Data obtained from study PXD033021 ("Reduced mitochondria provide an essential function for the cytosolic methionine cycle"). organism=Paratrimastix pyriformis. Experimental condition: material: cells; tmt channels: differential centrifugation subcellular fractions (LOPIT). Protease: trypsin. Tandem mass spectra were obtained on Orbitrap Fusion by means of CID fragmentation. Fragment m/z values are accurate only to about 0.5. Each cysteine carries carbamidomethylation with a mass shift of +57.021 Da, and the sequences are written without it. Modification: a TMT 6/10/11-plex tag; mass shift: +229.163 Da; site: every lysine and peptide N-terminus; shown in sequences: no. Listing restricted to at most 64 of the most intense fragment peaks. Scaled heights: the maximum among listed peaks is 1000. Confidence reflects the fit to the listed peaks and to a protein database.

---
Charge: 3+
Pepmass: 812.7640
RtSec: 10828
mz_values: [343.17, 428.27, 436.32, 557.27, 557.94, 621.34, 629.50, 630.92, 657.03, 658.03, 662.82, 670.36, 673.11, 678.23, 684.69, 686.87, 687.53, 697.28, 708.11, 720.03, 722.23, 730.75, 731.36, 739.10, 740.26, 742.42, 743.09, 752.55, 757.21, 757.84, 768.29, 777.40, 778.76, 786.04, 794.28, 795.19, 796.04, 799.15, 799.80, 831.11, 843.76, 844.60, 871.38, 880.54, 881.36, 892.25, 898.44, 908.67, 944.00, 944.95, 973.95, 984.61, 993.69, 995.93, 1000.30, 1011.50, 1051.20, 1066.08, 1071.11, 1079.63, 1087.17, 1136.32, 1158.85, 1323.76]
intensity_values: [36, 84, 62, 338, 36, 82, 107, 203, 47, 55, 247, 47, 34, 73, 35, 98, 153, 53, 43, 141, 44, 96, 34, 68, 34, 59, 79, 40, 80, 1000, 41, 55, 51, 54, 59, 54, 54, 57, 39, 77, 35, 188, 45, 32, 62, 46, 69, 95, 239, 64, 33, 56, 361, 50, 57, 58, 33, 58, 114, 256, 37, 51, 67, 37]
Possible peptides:
1. GAASGQGLGNAFLSNIQAVDGIF [tentative, 60%]
Observed mass: 2435.270 Da
Assigned peaks:
621.34: y6+
1323.76: y12+
871.38: b8+
557.27: b11++
630.92: b12++
687.53: b13++
730.75: b14++
844.60: b16++
908.67: b17++
944.00: b18++
993.69: b19++
1051.20: b20++
1079.63: b21++